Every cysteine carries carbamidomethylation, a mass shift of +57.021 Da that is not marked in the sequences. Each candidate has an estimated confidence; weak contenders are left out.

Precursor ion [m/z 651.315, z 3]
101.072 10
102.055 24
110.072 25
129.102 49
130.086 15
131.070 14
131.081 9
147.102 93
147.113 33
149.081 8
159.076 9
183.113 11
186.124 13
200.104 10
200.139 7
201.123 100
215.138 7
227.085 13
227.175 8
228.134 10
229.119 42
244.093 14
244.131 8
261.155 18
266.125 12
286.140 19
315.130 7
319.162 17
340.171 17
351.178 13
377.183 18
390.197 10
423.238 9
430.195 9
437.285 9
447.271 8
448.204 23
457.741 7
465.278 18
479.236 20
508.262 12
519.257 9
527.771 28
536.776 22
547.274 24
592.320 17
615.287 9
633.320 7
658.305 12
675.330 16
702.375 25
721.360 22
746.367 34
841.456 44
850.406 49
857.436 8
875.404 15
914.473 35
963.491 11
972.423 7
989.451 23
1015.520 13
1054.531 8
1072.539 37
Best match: NVHQLEELNEAQVEGDK
Posterior probability: 99%
Backbone bonds with an ion: 13 of 16
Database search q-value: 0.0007
Neutral mass: 1950.923 Da
Order taken from the database: N1-H3, G15-D16
Fragment annotation:
* 101.072 = imm Q
* 102.055 = imm E
* 110.072 = imm H
* 129.102 = y1-H2O
* 130.086 = y1-NH3
* 147.113 = y1
* 186.124 = a2
* 244.131 = y2-H2O
* 286.140 = VEG internal
* 315.130 = NEA internal
* 319.162 = y3
* 351.178 = b3
* 430.195 = y4-H2O
* 448.204 = y4
* 479.236 = b4
* 547.274 = y5
* 592.320 = b5
* 658.305 = y6-NH3
* 675.330 = y6
* 721.360 = b6
* 746.367 = y7
* 850.406 = b7
* 875.404 = y8
* 963.491 = b8
* 972.423 = y9-NH3
* 989.451 = y9

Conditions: Digestion protease: trypsin. Instrument and fragmentation method: Q Exactive HF, HCD.